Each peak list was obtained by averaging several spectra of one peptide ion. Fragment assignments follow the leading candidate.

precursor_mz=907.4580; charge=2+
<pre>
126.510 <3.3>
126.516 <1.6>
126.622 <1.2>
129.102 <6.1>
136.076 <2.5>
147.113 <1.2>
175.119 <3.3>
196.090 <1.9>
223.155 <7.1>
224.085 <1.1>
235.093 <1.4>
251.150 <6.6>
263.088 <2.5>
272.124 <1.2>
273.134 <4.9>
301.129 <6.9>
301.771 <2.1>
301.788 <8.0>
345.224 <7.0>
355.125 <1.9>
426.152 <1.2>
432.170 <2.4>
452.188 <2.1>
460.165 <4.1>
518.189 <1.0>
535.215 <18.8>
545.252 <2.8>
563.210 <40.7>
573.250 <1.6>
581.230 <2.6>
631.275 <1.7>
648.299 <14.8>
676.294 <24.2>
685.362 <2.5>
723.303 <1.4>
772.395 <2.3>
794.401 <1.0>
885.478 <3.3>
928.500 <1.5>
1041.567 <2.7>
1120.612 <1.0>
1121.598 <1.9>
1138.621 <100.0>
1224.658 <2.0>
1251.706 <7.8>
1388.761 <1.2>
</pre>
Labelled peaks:
175.119: y1
345.224: y3
685.362: y6
772.395: y7
885.478: y8
1041.567: y10
1138.621: y11
1251.706: y12
1388.761: y13
263.088: b2
426.152: b3
563.210: b4
676.294: b5
1120.612: y11-H2O
1121.598: y11-NH3
235.093: a2
535.215: a4
648.299: a5
223.155: int(HI-CO)
251.150: int(HI)
273.134: int(YH-CO)
301.129: int(YH)
432.170: int(MYH)
545.252: int(MYHI)
136.076: Imm-Y
Peptide call: MMYHIPGVLSPQDVAR (prob. 0.99)
Modifications: none
Calculated mass: 1812.9015 Da
Backbone bonds with an ion: 10 of 15
Organism: Escherichia coli
Order taken from the database: G7-V8, P11-D13, V14-A15

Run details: Organism(s): Escherichia coli. Peptide fragmentation: HCD.